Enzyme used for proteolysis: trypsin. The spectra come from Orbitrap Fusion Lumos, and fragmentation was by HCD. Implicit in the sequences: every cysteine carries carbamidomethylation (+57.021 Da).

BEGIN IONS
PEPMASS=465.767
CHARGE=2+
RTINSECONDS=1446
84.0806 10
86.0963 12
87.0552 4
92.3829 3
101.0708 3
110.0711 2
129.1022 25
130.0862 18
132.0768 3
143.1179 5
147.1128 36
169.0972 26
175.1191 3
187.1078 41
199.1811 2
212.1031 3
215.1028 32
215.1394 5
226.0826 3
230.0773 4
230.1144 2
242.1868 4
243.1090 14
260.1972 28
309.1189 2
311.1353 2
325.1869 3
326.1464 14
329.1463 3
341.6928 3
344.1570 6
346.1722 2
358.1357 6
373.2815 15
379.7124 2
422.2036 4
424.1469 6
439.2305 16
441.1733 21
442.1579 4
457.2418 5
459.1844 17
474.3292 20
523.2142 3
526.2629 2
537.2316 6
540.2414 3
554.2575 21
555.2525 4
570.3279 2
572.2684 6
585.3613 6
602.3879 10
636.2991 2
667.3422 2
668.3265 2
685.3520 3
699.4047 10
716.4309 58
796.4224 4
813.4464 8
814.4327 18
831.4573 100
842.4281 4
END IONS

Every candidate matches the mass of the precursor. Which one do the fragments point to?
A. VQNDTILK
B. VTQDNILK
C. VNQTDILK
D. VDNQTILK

The answer is D.

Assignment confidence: secure
Peak labels: 831.46 = y7, 716.43 = y6, 187.11 = a2, 147.11 = y1, 215.10 = b2, 260.20 = y2, 129.10 = y1-H2O, 474.33 = y4, 814.43 = y7-NH3, 130.09 = y1-NH3, 459.18 = internal DNQT, 373.28 = y3, 326.15 = internal NQT-H2O, 243.11 = internal NQ, 86.10 = Imm-L/I, 602.39 = y5, 84.08 = Imm-K-NH3, 699.40 = y6-NH3, 813.45 = y7-H2O, 344.16 = internal NQT, 585.36 = y5-NH3, 358.14 = internal DNQ, 457.24 = internal NQTI, 215.14 = internal TI, 242.19 = y2-H2O, 230.08 = internal DN, 87.06 = Imm-N, 101.07 = Imm-Q, 540.24 = b5-H2O, 329.15 = b3, 212.10 = internal QT-H2O, 311.14 = b3-H2O, 230.11 = internal QT